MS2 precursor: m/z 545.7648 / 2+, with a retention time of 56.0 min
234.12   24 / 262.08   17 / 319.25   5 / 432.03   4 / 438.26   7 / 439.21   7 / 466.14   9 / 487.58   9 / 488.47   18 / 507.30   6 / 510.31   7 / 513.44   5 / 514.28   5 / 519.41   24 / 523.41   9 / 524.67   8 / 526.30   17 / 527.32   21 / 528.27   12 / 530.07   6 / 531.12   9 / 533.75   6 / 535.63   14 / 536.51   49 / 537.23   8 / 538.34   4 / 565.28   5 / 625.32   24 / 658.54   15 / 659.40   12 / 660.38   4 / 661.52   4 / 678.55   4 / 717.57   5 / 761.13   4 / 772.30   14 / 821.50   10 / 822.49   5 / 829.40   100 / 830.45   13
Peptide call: (cam)-GFGFVSYEK [fairly high, 85%]
Modifications: carbamidomethylation on the N-terminus
Monoisotopic mass: 1089.5131 Da
Backbone bonds with an ion: 5 of 8
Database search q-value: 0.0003
Neutral mass: 1089.515 Da
Order not shown by the fragments: G1-F2, Y7-K9
What each peak is: 439.21 [y3] | 526.30 [y4] | 625.32 [y5] | 772.30 [y6] | 829.40 [y7] | 262.08 [b2] | 319.25 [b3] | 466.14 [b4] | 565.28 [b5] | 234.12 [a2] | 438.26 [a4] | 536.51 [precursor-H2O++] | 830.45 [y7 13C]

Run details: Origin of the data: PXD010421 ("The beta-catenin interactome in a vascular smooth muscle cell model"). The sample was sourced from Rattus norvegicus. Recorded for this sample: strain: A10 (ATCC CRL-1476); material: aortic vascular smooth muscle cells; medium: high glucose DMEM with 10% fetal bovine serum; treatment: anti-beta-catenin antibody pull-down; extract: immunoprecipitate eluate. Cleaved with trypsin. For these measurements the instrument was LTQ Orbitrap Elite and fragmentation was done by CID. The fragment scans are low resolution (about ±0.5 m/z).